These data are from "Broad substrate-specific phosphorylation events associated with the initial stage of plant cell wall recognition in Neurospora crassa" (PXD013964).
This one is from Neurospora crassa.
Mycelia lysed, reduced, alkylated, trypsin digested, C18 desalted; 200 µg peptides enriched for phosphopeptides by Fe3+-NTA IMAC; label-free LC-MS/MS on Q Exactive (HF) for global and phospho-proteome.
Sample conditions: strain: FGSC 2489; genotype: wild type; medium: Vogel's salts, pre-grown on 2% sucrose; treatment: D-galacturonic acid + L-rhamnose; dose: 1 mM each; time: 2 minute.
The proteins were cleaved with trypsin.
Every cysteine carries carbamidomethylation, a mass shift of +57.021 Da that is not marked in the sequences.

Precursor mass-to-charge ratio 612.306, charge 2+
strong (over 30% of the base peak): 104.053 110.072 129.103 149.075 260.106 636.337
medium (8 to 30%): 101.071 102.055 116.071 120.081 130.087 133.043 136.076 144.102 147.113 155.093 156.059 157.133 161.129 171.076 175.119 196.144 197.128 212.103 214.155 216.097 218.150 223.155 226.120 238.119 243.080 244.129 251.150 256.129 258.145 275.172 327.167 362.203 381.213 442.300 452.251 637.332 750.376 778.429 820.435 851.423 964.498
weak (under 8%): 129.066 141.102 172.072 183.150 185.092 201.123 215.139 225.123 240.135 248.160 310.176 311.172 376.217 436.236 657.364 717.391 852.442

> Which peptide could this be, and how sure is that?
MQLTNPSAAYK, 99%

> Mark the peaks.
y1 147.113; y2 310.176; y3 381.213; y4 452.251; y6 636.337; y7 750.376; y8 851.423; y9 964.498; b2 260.106; y1-H2O 129.103; y1-NH3 130.087; b2-NH3 243.080; internal-PSA-H2O 238.119; internal-PSA 256.129; internal-PSAA 327.167; Imm-Q 101.071; Imm-M 104.053; Imm-Y 136.076